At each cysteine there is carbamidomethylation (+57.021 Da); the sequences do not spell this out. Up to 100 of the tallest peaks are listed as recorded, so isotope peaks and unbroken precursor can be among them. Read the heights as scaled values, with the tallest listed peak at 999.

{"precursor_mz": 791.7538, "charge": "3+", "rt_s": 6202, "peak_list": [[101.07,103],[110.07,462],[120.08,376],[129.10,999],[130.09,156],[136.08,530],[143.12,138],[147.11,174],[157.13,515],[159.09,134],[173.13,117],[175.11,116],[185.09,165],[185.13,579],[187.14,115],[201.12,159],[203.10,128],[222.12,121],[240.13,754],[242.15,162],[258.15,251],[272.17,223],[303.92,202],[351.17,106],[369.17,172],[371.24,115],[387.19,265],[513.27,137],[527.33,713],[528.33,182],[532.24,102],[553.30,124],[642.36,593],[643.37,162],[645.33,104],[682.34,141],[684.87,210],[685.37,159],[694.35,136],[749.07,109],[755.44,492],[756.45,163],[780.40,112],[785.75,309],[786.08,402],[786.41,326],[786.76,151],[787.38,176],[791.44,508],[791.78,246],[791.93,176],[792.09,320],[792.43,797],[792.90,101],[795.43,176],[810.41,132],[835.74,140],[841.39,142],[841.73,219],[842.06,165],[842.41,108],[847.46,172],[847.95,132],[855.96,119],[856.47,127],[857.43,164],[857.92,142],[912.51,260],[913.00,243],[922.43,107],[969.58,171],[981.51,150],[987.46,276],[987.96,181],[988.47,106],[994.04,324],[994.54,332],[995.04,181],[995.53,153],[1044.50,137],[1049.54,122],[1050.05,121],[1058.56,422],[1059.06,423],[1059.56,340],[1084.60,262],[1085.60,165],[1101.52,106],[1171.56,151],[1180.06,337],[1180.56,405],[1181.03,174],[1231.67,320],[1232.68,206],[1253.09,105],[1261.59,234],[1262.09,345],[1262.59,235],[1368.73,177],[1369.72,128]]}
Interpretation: EKEYLQTLHFDTLLDGVVPR - 99%
Elemental formula: C108H169N27O33
Calculated monoisotopic mass: 2372.2376 Da
Share of listed intensity explained: 50%
Bond coverage: 13 of 19
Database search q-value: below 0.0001
Annotated peaks:
240.13: b2-H2O
527.33: y5
642.36: y6
136.08: Y immonium
755.44: y7
110.07: H immonium
1059.06: y18++ M+1
1058.56: y18++
786.08: parent-H2O+++ M+1
120.08: F immonium
1059.56: y18++ M+2
994.54: y17++ M+1
786.41: parent-H2O+++ M+2
994.04: y17++
1231.67: y11
785.75: parent-H2O+++
387.19: b3
1084.60: y10
912.51: y16++
258.15: b2
913.00: y16++ M+1
272.17: y2
684.87: y12++
1232.68: y11 M+1
528.33: y5 M+1
995.04: y17++ M+2
1368.73: y12
969.58: y9
185.09: b3-H2O++
1085.60: y10 M+1
756.45: y7 M+1
242.15: internal-LQ
643.37: y6 M+1
685.37: y12++ M+1
995.53: y17++ M+3
786.76: parent-H2O+++ M+3
1369.72: y12 M+1
856.47: y15++ M+1
1050.05: y18-NH3++
855.96: y15++
371.24: y3
645.33: b10++
101.07: Q immonium
532.24: b4-H2O

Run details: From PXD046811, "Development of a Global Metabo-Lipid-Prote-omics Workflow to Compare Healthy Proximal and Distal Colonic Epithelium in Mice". Sample: Mus musculus. Conditions of this sample: genotype: wild type; health: healthy. Cleaved with trypsin. Setup: Q Exactive HF-X, HCD.